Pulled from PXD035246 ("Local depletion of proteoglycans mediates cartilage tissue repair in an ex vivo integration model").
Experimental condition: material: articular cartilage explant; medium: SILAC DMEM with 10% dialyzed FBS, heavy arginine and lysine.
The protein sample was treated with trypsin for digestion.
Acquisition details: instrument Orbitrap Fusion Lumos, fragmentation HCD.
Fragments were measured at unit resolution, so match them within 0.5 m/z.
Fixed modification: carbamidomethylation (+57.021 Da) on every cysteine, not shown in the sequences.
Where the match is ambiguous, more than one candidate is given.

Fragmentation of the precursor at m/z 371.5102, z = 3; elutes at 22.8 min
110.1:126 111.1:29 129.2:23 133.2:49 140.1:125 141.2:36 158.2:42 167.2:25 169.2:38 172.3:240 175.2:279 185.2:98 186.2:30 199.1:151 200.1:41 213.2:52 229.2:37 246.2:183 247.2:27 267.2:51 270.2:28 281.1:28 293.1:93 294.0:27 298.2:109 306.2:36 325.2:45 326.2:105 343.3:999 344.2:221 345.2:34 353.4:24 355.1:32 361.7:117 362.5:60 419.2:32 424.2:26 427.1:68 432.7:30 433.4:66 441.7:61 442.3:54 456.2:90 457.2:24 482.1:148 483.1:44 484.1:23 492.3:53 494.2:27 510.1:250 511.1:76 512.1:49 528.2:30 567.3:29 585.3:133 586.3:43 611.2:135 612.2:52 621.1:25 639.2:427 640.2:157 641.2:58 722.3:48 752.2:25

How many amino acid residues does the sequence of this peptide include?
Its length is 9 residues.

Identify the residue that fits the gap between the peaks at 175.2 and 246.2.
The step is 71.0; alanine (A) has residue mass 71.0 and matches it.

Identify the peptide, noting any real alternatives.
ETCHELPAR - 99%

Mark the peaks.
343.3 -> y3, 639.2 -> b5-18, 175.2 -> y1, 172.3 -> y3^2, 246.2 -> y2, 640.2 -> b5-18 isotope, 585.3 -> y5, 110.1 -> Imm-H, 361.7 -> y6^2, 326.2 -> y3-17, 293.1 -> y5^2, 456.2 -> y4, 492.3 -> y8^2, 213.2 -> b2-18, 325.2 -> y3-18, 586.3 -> y5 isotope, 158.2 -> y1-17, 528.2 -> b4, 457.2 -> y4 isotope

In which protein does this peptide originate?
Collagen alpha-1(IX) chain (COL9A1, A0A8D0XSJ2), residues 250 to 258 (not unique: other genes encoding it, 2).

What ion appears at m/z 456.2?
m/z 456.2 is y4: the last 4 residues (LPAR), charge 1+.

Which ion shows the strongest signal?
m/z 343.3 is due to y3, that is, the last 3 residues (PAR), charge 1+.

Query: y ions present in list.
y1, y2, y3, y4, y5, y6 and y8.